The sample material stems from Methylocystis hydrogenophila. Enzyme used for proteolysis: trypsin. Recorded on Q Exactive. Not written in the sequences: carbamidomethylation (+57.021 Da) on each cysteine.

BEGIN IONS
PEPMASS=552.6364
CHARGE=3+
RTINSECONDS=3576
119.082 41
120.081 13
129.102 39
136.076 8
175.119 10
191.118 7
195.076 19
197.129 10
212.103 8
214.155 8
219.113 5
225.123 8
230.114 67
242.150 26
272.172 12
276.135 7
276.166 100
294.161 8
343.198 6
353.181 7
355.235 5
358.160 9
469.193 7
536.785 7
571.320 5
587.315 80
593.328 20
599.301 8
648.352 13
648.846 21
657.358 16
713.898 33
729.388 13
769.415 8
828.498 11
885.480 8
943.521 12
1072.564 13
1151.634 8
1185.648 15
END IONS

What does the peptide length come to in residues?
14 residues long.

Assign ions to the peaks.
276.166: y2+ | 587.315: y5+ | 230.114: b2+ | 713.898: y12++ | 242.150: internal QI | 648.846: y11-NH3++ | 593.328: y10++ | 657.358: y11++ | 1185.648: y10+ | 1072.564: y9+ | 648.352: y11-H2O++ | 943.521: y8+ | 828.498: y7+ | 175.119: y1+ | 197.129: internal PV | 358.160: internal LED | 769.415: y13-NH3++ | 294.161: y5++ | 214.155: internal QI-CO | 212.103: b2-H2O+ | 536.785: y9++ | 343.198: b3+ | 355.235: internal IQL

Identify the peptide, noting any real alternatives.
TQIQLEDLKPVDTR
Posterior probability: 0.99

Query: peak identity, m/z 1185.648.
The ion at m/z 1185.648 is y10+, corresponding to the last 10 residues (LEDLKPVDTR), charge 1+.

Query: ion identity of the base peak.
What appears at m/z 276.166 is y2+, namely the last 2 residues (TR), charge 1+.

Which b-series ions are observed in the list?
b2 and b3.

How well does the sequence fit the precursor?
The calculated value is m/z 552.6369, and the resulting error is -1.0 ppm.